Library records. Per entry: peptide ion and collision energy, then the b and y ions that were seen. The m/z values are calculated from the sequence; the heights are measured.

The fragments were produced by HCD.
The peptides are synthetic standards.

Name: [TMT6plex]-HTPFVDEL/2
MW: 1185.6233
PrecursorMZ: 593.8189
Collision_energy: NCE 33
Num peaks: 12
132.102 100 y1
356.703 669 b4(2+)
367.229 250 b1
376.171 60 y3
406.237 210 b5(2+)
463.750 999 b6(2+)
468.277 799 b2
528.272 190 b7(2+)
712.398 539 b4
811.466 290 b5
926.493 330 b6
1055.536 60 b7

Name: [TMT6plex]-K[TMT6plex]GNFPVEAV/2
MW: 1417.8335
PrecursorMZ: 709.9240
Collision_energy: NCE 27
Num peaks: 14
118.086 20 y1
189.123 20 y2
318.166 20 y3
453.284 230 b4(2+)
501.810 60 b5(2+)
514.287 80 y5
551.345 430 b6(2+)
587.428 30 b1
615.866 999 b7(2+)
651.385 749 b8(2+)
661.356 20 y6
758.492 30 b3
905.561 80 b4
1101.682 20 b6

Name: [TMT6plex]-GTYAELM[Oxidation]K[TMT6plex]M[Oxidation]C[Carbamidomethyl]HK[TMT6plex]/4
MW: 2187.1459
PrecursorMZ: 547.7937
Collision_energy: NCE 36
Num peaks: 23
257.171 190 y2(2+)
287.192 20 b1
337.186 80 y3(2+)
376.276 470 y1
388.239 160 b2
393.224 40 y5(3+)
410.704 40 y4(2+)
442.236 20 y6(3+)
479.931 40 y7(3+)
513.335 380 y2
551.303 460 b3
589.333 140 y5(2+)
622.340 559 b4
662.851 50 y6(2+)
673.365 200 y3
684.883 90 b8(2+)
719.393 40 y7(2+)
751.382 999 b5
758.401 30 b9(2+)
783.914 10 y8(2+)
820.401 30 y4
864.466 180 b6
1011.502 10 b7

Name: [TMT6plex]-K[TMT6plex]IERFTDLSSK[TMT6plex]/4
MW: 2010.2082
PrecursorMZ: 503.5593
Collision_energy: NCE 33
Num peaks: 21
232.158 10 y2(2+)
275.674 10 y3(2+)
294.218 20 b1(2+)
329.223 40 b4(3+)
350.760 10 b2(2+)
376.276 90 y1
411.929 20 b6(3+)
415.281 30 b3(2+)
450.271 999 b7(3+)
463.308 210 y2
487.966 90 b8(3+)
516.977 100 b9(3+)
545.987 10 b10(3+)
550.340 220 y3
663.424 260 y4
674.903 60 b7(2+)
712.901 20 y10(2+)
731.445 30 b8(2+)
774.961 20 b9(2+)
778.451 10 y5
818.477 10 b10(2+)

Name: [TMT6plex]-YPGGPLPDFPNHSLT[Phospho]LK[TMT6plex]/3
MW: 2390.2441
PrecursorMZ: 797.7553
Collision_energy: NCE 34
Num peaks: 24
376.276 769 y1
392.233 40 y4(2+)
393.234 999 b1
489.360 599 y2
504.278 150 y6(2+)
547.308 90 b3
604.329 420 b4
609.826 150 y8(2+)
670.374 30 y3
683.360 210 y9(2+)
701.382 60 b5
761.388 200 b12(2+)
783.458 70 y4
789.400 90 y11(2+)
804.904 270 b13(2+)
814.466 759 b6
861.446 40 b14(2+)
870.490 80 y5
894.468 60 y13(2+)
1000.016 30 y16(2+)
1026.546 769 b8
1173.614 310 b9
1218.645 30 y8
1384.710 110 b11

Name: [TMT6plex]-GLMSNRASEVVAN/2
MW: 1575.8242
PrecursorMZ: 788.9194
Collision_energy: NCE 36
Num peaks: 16
133.061 220 y1
204.098 150 y2
287.192 140 b1
400.276 170 b2
444.750 140 b6(2+)
523.784 50 b8(2+)
531.316 170 b3
588.306 949 b9(2+)
618.348 50 b4
637.840 849 b10(2+)
687.374 999 b11(2+)
722.893 579 b12(2+)
732.391 260 b5
1046.561 40 b8
1175.604 90 b9
1274.672 50 b10

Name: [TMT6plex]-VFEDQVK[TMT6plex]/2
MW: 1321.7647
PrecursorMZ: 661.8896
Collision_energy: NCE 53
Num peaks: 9
329.239 999 b1
376.276 699 y1
475.344 200 y2
476.307 380 b2
603.403 90 y3
605.350 270 b3
718.430 30 y4
720.377 729 b4
848.435 60 b5

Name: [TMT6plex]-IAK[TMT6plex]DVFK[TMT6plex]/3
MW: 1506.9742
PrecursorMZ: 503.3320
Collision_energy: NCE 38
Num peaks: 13
343.254 340 b1
376.276 410 y1
386.278 80 b3(2+)
414.291 110 b2
443.792 999 b4(2+)
493.326 200 b5(2+)
523.344 290 y2
547.852 130 y5(2+)
566.860 100 b6(2+)
583.371 529 y6(2+)
622.413 430 y3
737.440 180 y4
886.576 40 b4

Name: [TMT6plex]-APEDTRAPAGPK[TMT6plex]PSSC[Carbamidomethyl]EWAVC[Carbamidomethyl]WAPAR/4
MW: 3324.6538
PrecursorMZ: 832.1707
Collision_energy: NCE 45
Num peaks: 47
172.108 20 y3(2+)
175.119 410 y1
246.156 30 y2
301.207 769 b1
343.209 290 y3
398.260 20 b2
414.246 240 y4
450.243 130 b6(2+)
485.761 20 b7(2+)
527.303 190 b3
550.651 50 b12(3+)
569.806 20 b9(2+)
598.317 30 b10(2+)
600.325 190 y5
641.023 10 b15(3+)
642.330 999 b4
694.367 40 b16(3+)
737.381 150 b17(3+)
743.377 80 b5
760.356 330 y6
799.407 60 b18(3+)
823.086 60 b19(3+)
825.472 40 b12(2+)
859.424 220 y7
895.451 60 y22(3+)
899.478 50 b6
930.461 270 y8
970.516 20 b7
971.479 10 b22(3+)
1027.509 40 b24(3+)
1066.024 20 y16(2+)
1094.535 40 y17(2+)
1105.567 60 b17(2+)
1116.541 210 y9
1130.054 10 y18(2+)
1178.580 40 y19(2+)
1195.627 20 b10
1198.607 20 b18(2+)
1214.099 20 y20(2+)
1234.126 20 b19(2+)
1245.583 70 y10
1283.660 20 b20(2+)
1292.680 10 b11
1405.614 40 y11
1492.646 50 y12
1579.678 30 y13
1676.731 140 y14

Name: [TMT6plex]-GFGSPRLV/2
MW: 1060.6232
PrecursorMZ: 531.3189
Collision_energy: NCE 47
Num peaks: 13
118.086 70 y1
231.170 240 y2
287.192 270 b1
387.271 50 y3
416.237 170 b6(2+)
434.260 220 b2
484.324 190 y4
491.282 579 b3
571.356 50 y5
578.314 999 b4
628.378 100 y6
675.366 60 b5
775.446 50 y7

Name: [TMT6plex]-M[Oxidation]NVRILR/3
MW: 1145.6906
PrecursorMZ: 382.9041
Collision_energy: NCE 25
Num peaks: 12
175.119 789 y1
201.147 100 y3(2+)
279.198 50 y4(2+)
288.203 350 y2
328.732 190 y5(2+)
373.713 310 b4(2+)
385.753 450 y6(2+)
401.287 999 y3
430.255 160 b5(2+)
486.797 360 b6(2+)
491.249 390 b2
590.317 60 b3

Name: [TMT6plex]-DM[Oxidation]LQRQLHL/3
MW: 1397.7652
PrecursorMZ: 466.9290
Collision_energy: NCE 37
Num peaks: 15
132.102 210 y1
269.161 481 y2
345.197 493 b1
382.245 37 y3
397.735 25 y6(2+)
445.242 542 b5(2+)
492.233 271 b2
509.271 999 b6(2+)
565.813 579 b7(2+)
605.317 74 b3
634.343 86 b8(2+)
666.405 37 y5
733.375 37 b4
794.463 37 y6
1017.535 25 b6